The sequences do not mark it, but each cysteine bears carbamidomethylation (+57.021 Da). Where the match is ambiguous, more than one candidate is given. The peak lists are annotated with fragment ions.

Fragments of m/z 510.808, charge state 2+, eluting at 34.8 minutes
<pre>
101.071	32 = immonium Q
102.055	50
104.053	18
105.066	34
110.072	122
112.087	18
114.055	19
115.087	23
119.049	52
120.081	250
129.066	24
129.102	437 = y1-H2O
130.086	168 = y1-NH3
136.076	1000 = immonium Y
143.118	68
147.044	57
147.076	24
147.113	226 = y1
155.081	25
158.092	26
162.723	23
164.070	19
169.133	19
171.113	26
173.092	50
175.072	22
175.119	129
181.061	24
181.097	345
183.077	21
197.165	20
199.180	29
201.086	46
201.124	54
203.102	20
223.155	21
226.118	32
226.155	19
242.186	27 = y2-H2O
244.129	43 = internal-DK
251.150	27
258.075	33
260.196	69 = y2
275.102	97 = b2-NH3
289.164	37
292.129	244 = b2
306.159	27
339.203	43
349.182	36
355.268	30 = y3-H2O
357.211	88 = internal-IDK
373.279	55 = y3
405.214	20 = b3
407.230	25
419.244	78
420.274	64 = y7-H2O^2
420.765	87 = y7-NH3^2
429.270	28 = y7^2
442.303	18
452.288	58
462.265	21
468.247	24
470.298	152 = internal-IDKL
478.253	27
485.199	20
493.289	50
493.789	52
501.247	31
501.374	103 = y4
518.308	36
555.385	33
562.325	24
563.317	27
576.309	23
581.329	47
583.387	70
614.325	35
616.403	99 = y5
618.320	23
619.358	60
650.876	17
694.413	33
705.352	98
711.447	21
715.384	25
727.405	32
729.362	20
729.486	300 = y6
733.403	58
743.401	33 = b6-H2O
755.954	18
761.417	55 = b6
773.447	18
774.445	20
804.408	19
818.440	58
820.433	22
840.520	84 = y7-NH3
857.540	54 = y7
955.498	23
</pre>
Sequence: YQIDKLIK (very high, 99%)
PTMs: none | Molecular formula: C48H81N11O13 | Calculated mass: 1019.6015 Da | Share of listed intensity explained: 53% | Cleavages seen: 7 of 7 | Species: Homo sapiens | Measured neutral mass: 1019.601 Da | Order taken from the database: none

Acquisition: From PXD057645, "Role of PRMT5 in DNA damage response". Species: Homo sapiens. Protease for the digest: trypsin. Acquisition details: instrument Orbitrap Exploris 240, fragmentation HCD.